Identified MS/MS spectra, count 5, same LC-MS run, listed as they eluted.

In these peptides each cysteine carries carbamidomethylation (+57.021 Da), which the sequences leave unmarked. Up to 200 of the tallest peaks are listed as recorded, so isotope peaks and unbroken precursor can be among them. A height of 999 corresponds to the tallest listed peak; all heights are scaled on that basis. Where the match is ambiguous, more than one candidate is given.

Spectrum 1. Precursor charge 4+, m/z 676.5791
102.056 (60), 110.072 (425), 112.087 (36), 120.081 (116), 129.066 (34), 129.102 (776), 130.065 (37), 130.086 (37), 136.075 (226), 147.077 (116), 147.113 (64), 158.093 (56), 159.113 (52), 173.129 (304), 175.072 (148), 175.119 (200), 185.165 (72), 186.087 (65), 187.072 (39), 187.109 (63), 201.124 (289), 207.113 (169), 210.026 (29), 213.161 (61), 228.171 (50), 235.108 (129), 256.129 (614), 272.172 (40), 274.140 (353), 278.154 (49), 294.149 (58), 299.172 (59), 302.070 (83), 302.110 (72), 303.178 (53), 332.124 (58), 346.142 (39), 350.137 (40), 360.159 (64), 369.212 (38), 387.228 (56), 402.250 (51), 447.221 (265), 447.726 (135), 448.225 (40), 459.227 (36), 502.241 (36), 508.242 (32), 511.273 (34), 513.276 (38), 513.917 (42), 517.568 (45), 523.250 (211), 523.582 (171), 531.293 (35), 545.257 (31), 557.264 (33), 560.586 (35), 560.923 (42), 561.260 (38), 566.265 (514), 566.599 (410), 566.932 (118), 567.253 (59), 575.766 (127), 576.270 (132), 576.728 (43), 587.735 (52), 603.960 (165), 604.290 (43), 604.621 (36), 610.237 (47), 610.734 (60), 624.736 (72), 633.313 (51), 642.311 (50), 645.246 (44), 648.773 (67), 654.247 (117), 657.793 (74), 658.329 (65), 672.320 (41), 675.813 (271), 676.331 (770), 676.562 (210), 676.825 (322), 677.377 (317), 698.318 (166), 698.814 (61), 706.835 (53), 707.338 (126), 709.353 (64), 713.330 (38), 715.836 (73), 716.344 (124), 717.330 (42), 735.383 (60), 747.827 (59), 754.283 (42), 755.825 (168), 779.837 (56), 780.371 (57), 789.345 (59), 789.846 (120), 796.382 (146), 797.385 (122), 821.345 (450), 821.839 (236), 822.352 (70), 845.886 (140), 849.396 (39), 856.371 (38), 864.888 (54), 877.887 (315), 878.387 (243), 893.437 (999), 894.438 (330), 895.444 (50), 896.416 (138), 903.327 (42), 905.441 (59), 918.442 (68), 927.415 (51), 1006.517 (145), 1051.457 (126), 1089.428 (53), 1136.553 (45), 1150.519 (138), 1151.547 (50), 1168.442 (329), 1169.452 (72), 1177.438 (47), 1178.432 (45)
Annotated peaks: 175.119 y1 +R | 709.353 y5 | 796.382 y6 +S | 893.437 y7 +P | 447.221 y7++ | 1006.517 y8 +L | 918.442 y15++ | 658.329 y16+++ +H | 642.311 b12++ | 715.836 b13++ +F | 523.250 b14+++ +H | 566.265 b15+++ +E | 905.441 b16++ +L | 603.960 b16+++ | 158.093 y1-NH3 | 1150.519 y19-H2O++ | 713.330 b7-NH3 | 849.396 b8-H2O | 633.313 b12-H2O++ | 706.835 b13-H2O++ | 707.338 b13-NH3++ | 896.416 b16-H2O++ | 676.331 parent++++ | 346.142 internal PM(ox)T | 102.056 imm E | 110.072 imm H | 112.087 imm R-NH3 | 120.081 imm F | 136.075 imm Y | 447.726 y7++ isotope | 448.225 y7++ 2nd isotope | 523.582 b14+++ isotope | 566.599 b15+++ isotope | 566.932 b15+++ 2nd isotope | 604.290 b16+++ isotope | 604.621 b16+++ 2nd isotope | 716.344 b13++ isotope | 797.385 y6 isotope | 894.438 y7 isotope | 895.444 y7 2nd isotope
ID: KANAPM(ox)THDITSFHELPSLEYER picked at isotope +1 (prob. 90%)
Modified residues: oxidation on M6
Monoisotopic mass: 2701.2806 Da
Matched intensity: 41%
Bonds covered: 10 of 22

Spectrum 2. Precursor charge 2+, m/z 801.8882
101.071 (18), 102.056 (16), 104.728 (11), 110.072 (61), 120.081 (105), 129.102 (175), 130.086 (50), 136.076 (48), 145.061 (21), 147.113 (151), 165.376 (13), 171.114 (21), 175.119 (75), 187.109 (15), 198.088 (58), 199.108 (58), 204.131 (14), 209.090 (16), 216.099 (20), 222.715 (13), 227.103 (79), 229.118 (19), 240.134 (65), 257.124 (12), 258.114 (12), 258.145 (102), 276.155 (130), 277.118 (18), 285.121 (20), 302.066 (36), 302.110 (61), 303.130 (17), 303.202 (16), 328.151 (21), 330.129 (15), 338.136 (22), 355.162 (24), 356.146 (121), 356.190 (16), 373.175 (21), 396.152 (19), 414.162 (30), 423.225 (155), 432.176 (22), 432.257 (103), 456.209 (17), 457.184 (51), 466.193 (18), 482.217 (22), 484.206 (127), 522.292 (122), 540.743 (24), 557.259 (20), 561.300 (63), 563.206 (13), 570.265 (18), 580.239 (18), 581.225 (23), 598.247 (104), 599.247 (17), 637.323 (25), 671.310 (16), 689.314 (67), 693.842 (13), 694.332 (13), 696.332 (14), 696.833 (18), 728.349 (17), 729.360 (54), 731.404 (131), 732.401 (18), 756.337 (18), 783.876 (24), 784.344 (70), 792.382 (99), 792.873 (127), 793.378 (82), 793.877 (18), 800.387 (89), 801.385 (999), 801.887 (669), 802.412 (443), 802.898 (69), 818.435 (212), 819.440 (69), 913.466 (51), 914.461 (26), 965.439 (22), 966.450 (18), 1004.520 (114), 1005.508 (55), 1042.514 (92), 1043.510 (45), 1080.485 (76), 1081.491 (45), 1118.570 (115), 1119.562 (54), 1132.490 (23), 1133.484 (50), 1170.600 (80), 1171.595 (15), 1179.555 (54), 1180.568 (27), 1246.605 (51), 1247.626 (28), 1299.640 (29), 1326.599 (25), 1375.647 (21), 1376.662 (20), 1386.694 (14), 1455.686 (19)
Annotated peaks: 147.113 y1 +K | 276.155 y2 +E | 423.225 y3 +F | 522.292 y4 +V | 637.323 y5 +D | 913.466 y7 +IY | 1042.514 y8 +E | 1170.600 y9 +K | 1299.640 y10 +E | 1386.694 y11 +S | 693.842 y11++ | 729.360 y12++ +A | 145.061 b2 +GS | 216.099 b3 +A | 303.130 b4 +S | 432.176 b5 +E | 689.314 b7 +KE | 965.439 b9 +IY | 1080.485 b10 +D | 540.743 b10++ | 1179.555 b11 +V | 1326.599 b12 +F | 1455.686 b13 +E | 728.349 b13++ | 129.102 y1-H2O | 130.086 y1-NH3 | 258.145 y2-H2O | 198.088 b3-H2O | 285.121 b4-H2O | 414.162 b5-H2O | 671.310 b7-H2O | 792.382 parent-H2O++ | 792.873 parent-NH3++ | 801.385 parent++ | 277.118 internal FE | 102.056 imm E | 120.081 imm F | 136.076 imm Y | 793.378 parent-NH3++ isotope | 793.877 parent-NH3++ 2nd isotope | 801.887 parent++ isotope | 966.450 b9 isotope | 1043.510 y8 isotope | 1081.491 b10 isotope | 1171.595 y9 isotope | 1180.568 b11 isotope
ID: GSASEKEIYDVFEK picked at isotope +1 (prob. 99%)
Modified residues: none
Monoisotopic mass: 1600.7621 Da
Matched intensity: 56%
Bonds covered: 11 of 13

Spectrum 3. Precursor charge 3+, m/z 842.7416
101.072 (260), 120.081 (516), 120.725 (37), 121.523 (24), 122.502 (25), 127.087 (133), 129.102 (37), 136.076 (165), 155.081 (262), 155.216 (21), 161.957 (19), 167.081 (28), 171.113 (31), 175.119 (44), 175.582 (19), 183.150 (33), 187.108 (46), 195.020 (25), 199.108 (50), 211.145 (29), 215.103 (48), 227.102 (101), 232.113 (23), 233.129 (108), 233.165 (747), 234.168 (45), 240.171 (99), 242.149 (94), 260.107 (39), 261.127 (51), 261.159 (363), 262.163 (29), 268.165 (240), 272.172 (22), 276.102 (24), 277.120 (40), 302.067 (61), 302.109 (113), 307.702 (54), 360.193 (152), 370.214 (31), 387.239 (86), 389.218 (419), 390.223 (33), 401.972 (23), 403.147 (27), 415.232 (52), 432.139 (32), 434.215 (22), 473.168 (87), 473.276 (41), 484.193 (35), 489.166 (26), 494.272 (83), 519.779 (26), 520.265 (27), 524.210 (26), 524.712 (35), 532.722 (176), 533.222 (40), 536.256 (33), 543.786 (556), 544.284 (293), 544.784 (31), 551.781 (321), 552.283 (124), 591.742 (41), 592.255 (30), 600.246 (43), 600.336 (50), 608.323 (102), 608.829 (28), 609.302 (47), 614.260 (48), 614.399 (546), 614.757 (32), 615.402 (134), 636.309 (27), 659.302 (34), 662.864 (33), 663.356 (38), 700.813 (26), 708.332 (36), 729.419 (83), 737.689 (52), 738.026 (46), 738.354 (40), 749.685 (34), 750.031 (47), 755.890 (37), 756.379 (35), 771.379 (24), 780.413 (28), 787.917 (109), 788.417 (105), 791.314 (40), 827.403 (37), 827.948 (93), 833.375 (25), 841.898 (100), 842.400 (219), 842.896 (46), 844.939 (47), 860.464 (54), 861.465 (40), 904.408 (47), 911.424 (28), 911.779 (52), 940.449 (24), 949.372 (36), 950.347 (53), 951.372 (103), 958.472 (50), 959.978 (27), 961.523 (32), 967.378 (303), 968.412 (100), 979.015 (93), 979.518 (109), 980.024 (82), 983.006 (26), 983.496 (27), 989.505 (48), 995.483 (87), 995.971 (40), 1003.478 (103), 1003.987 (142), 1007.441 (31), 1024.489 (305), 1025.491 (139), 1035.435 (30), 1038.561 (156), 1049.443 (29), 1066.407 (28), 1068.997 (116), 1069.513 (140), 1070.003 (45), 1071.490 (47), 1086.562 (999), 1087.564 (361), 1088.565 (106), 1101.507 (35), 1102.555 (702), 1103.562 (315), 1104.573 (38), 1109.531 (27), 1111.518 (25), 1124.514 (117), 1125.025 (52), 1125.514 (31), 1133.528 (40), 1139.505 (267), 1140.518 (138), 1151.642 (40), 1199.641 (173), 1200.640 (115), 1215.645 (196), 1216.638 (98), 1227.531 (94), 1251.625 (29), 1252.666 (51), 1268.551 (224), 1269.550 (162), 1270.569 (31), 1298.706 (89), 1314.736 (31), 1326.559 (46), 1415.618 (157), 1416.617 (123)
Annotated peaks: 614.399 y5 | 307.702 y5++ | 729.419 y6 +D | 860.464 y7 +M | 989.505 y8 +E | 1086.562 y9 +P | 543.786 y9++ | 1199.641 y10 +I | 600.336 y10++ | 1298.706 y11 +V | 995.483 y17++ | 1068.997 y18++ +M(ox) | 261.159 b2 +FL | 389.218 b3 +Q | 536.256 b4 +M(ox) | 967.378 b8 | 1326.559 b11 +PYV | 129.102 y1-H2O | 1069.513 y9-NH3 | 827.948 y14-H2O++ | 1124.514 y19-NH3++ | 949.372 b8-H2O | 950.347 b8-NH3 | 233.165 a2 | 842.400 parent+++ | 171.113 internal PT-CO | 183.150 internal IP-CO | 199.108 internal PT | 211.145 internal IP | 227.102 internal PE | 242.149 internal LQ | 276.102 internal QM(ox) | 360.193 internal PYV | 473.168 internal PEMD | 473.276 internal PYVI | 101.072 imm Q | 120.081 imm F | 136.076 imm Y | 234.168 a2 isotope | 262.163 b2 isotope | 390.223 b3 isotope | 544.284 y9++ isotope | 544.784 y9++ 2nd isotope | 615.402 y5 isotope | 861.465 y7 isotope | 1087.564 y9 isotope | 1088.565 y9 2nd isotope | 1125.025 y19-NH3++ isotope | 1200.640 y10 isotope
ID: FLQM(ox)SDDNPYVIPEMDPTLRK picked at isotope +1 (prob. 98%)
Modified residues: oxidation on M4
Monoisotopic mass: 2524.1978 Da
Matched intensity: 48%
Bonds covered: 11 of 20

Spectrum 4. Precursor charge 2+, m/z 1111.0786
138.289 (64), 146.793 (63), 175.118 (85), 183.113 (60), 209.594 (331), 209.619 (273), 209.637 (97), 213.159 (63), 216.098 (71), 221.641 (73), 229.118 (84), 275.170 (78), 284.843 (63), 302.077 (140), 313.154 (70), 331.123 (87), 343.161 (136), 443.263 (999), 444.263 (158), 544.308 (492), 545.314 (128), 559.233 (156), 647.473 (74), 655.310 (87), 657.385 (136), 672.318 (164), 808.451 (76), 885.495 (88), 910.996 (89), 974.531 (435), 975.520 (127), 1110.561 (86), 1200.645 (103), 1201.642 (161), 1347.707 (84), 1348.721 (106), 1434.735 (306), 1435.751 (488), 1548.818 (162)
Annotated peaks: 275.170 y2 +QK | 443.263 y4 +PA | 544.308 y5 +T | 657.385 y6 +I | 885.495 y8 +DI | 1200.645 y11 +SEV | 1347.707 y12 +F | 1434.735 y13 +S | 229.118 b2 +LD | 559.233 b5 +SQD | 672.318 b6 +L | 216.098 internal SQ | 331.123 internal DSQ | 444.263 y4 isotope | 545.314 y5 isotope | 1201.642 y11 isotope | 1348.721 y12 isotope
ID: LDSQDLLSFSEVDIITPAQK picked at isotope +2 (prob. 99%)
Modified residues: none
Monoisotopic mass: 2218.1369 Da
Matched intensity: 52%
Bonds covered: 11 of 19

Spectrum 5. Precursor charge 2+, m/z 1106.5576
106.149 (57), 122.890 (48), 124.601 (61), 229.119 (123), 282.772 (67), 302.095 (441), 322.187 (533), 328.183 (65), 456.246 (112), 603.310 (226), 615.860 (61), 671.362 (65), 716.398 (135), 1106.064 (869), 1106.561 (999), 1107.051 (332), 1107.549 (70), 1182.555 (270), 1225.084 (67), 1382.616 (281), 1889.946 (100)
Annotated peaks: 322.187 y2 +FR | 1182.555 y10 | 1382.616 y12 +AE | 229.119 b2 +DL | 328.183 b3 +V | 456.246 b4 +Q | 603.310 b5 +F | 716.398 b6 +L | 1889.946 b17 | 1106.064 parent++ | 1106.561 parent++ isotope
ID: DLVQFLIAEGPSKDFNDFR picked at isotope +1 (prob. 90%)
Modified residues: none
Monoisotopic mass: 2210.1008 Da
Matched intensity: 75%
Bonds covered: 8 of 18

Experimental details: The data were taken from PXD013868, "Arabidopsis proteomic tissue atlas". Sample: Arabidopsis thaliana. Recorded for this sample: strain: Columbia-0; genotype: wild type. For digestion, trypsin was used. Instrument and fragmentation method: Q Exactive HF, HCD.